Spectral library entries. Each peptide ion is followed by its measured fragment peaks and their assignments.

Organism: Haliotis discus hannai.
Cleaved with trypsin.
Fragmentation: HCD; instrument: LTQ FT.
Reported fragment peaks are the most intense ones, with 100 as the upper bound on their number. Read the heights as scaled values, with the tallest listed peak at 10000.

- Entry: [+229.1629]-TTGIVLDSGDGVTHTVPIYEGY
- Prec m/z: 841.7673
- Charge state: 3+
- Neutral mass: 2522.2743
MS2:
123.044,335
136.076,10000 "imm(Y)"
147.044,417
165.055,2042
169.061,453
172.097,792
175.119,343
176.159,325
182.081,5566 "y1"
183.149,3025 "int(PI-CO)"
193.097,2004
193.108,791
195.088,527
200.091,1832
202.086,334
211.119,766 "int(TH-CO)"
211.144,3054 "int(PI)"
215.139,332
221.103,1378 "int(TH-H2O)"
229.118,408 "int(LD)"
230.170,2068 "tag ion"
239.103,3093 "y2"
239.114,2009 "int(TH)"
248.181,1213
249.159,360
265.118,3386 "int(YE-CO)"
287.191,304
292.176,409
293.113,3608 "int(YE)"
294.156,422
296.135,374
301.843,340
302.161,473
304.129,312
320.172,298
322.151,1954 "int(THT-H2O)"
326.170,495
329.134,5298
331.217,895 "b1"
340.161,767 "int(THT)"
350.134,1956 "y3-H2O"
351.223,359
368.145,364 "y3"
374.207,1426 "int(PIY)"
376.275,1194
414.222,516
421.219,501
432.265,624 "b2"
442.218,1837
475.256,297
478.240,579
489.287,1866 "b3"
489.360,298
496.251,316
503.250,1000 "int(PIYE)"
525.256,1124
531.208,526 "y4"
539.340,470
543.266,431
574.375,1221 "a4"
577.309,307
602.370,4951 "b4"
618.402,379
623.331,303
673.443,351 "a5"
701.439,5522 "b5"
723.388,419
737.320,531
741.346,888 "y6"
768.915,341
777.918,562
778.422,596
782.911,1005 "b14-H2O²⁺"
791.917,1345 "b14²⁺"
811.422,308
811.922,524
814.523,2035 "b6"
819.437,516
819.940,596
820.428,1523
824.430,713
828.444,891
833.435,5239 "b15-H2O²⁺"
868.971,1002
873.963,366
877.975,404
882.969,1814 "b16-H2O²⁺"
891.974,728 "b16²⁺"
929.549,3943 "b7"
940.503,319 "b17²⁺"
1016.582,523 "b8"
1033.548,409
1146.638,309
1188.630,1731 "b10"
1245.651,1514 "b11"
1316.726,481 "a12"
1344.720,1737 "b12"
1401.746,350
1427.757,1042 "b13-H2O"
1445.766,1639 "b13"
Probability correct: 99%